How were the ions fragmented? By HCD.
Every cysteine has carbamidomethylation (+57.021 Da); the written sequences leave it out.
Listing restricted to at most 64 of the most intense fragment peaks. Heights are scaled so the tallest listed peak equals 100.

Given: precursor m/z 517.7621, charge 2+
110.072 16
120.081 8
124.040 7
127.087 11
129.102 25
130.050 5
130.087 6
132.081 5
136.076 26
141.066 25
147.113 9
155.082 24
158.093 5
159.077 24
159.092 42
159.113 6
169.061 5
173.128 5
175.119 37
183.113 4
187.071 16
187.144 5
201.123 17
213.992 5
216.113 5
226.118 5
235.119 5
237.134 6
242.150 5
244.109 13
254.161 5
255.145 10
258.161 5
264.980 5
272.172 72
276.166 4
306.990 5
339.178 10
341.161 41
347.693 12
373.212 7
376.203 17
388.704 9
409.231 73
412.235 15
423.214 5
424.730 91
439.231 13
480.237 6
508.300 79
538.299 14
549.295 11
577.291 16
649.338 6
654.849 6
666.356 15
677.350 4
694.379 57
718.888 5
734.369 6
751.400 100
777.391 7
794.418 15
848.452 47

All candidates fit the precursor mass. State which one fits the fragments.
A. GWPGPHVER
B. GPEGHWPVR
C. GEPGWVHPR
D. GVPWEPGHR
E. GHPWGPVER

Answer: C

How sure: 99%
Assignments:
y6: 751.400
y7^2+: 424.730
y4: 508.300
y3: 409.231
y2: 272.172
y5: 694.379
y7: 848.452
Imm-W: 159.092
int. PGW: 341.161
y1: 175.119
int. PG: 155.082
a2: 159.077
y6^2+: 376.203
Imm-H: 110.072
int. PGWVH: 577.291
b2: 187.071
int. GW: 244.109
y5^2+: 347.693
int. PG-CO: 127.087
y2-NH3: 255.145
y5-NH3^2+: 339.178
int. VH: 237.134
int. GWVH: 480.237
y6-NH3: 734.369
int. GW-CO: 216.113
int. WVH: 423.214
int. HP: 235.119
b2-H2O: 169.061
y1-NH3: 158.093
y2-H2O: 254.161
y5-NH3: 677.350